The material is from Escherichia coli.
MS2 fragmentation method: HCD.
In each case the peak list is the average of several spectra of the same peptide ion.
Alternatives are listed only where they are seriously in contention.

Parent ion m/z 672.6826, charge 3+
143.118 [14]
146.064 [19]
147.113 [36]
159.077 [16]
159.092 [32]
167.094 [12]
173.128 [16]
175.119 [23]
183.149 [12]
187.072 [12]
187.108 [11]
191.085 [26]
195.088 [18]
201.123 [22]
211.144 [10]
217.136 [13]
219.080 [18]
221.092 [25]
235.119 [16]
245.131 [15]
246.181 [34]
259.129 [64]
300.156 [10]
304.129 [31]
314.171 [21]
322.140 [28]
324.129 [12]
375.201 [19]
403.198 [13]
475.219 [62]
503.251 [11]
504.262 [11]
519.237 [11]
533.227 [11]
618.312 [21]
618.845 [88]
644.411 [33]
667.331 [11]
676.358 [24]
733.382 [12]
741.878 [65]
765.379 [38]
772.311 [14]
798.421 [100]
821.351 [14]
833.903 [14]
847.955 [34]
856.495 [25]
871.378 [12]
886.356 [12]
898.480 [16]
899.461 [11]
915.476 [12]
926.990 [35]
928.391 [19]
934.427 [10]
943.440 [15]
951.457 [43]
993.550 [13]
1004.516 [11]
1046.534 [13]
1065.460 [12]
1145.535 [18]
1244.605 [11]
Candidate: YGTVIMDSRHPDTLLAAR
Reliability: near certain, 99%
Modified residues: none | Formula: C87H142N26O27S | Theoretical neutral mass: 2015.0258 Da | Intensity explained: 45% | Order not fixed by the main ion series: S8-R9, P11-D12, T13-A17
Fragment annotation:
143.118 [14] ?
146.064 [19] ?
147.113 [36] ?
159.077 [16] int. GT
159.092 [32] ?
167.094 [12] ?
173.128 [16] int. TV-CO
175.119 [23] y1
183.149 [12] ?
187.072 [12] ?
187.108 [11] ?
191.085 [26] ?
195.088 [18] ?
201.123 [22] int. TV
211.144 [10] ?
217.136 [13] int. IM-CO
219.080 [18] ?
221.092 [25] b2
235.119 [16] int. HP
245.131 [15] int. IM
246.181 [34] ?
259.129 [64] ?
300.156 [10] ?
304.129 [31] b3-H2O
314.171 [21] ?
322.140 [28] b3
324.129 [12] ?
375.201 [19] ?
403.198 [13] b4-H2O
475.219 [62] ?
503.251 [11] b9-H2O^2
504.262 [11] ?
519.237 [11] ?
533.227 [11] ?
618.312 [21] ?
618.845 [88] y11^2
644.411 [33] y6
667.331 [11] ?
676.358 [24] y12^2
733.382 [12] ?
741.878 [65] y13^2
765.379 [38] ?
772.311 [14] ?
798.421 [100] y14^2
821.351 [14] ?
833.903 [14] ?
847.955 [34] y15^2
856.495 [25] y8
871.378 [12] ?
886.356 [12] ?
898.480 [16] y16^2
899.461 [11] ?
915.476 [12] ?
926.990 [35] y17^2
928.391 [19] ?
934.427 [10] ?
943.440 [15] ?
951.457 [43] ?
993.550 [13] y9
1004.516 [11] ?
1046.534 [13] ?
1065.460 [12] ?
1145.535 [18] ?
1244.605 [11] ?